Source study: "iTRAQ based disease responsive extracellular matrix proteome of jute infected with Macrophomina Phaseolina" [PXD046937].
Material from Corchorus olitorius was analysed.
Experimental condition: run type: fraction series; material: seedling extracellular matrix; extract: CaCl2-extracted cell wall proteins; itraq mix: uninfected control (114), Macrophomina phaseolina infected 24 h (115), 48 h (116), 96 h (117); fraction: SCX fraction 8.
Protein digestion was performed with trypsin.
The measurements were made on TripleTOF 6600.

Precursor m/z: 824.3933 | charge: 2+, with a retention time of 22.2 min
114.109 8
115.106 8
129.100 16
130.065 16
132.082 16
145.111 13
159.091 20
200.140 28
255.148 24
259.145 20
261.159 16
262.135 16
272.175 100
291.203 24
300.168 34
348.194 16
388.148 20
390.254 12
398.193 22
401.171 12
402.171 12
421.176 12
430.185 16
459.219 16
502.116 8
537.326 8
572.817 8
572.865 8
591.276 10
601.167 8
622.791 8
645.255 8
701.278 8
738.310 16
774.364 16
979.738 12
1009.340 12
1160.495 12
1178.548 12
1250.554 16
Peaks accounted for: 261.159 y2 +NK; 348.194 y3 +S; 591.276 y5 +DQ; 1178.548 y10; 300.168 b2 +WI; 459.219 y4-NH3; 774.364 y7-NH3; 1160.495 y10-H2O; 272.175 a2; 402.171 internal SNAE; 159.091 imm(W)
Proposed peptide: WIVAWSNAEDQSNK
Posterior probability: 0.90
PTMs: none | Monoisotopic mass: 1646.7689 Da | Error: +1.9 ppm | Explained intensity: 40% | From protein: 23 kDa jasmonate-induced protein-like protein (COLO4_10462, A0A1R3K8F3) | Position in protein: 74-87 | Taxon: Corchorus olitorius | Order not shown by the fragments: W1-I2, V3-A4, W5-E9, D10-Q11, N13-K14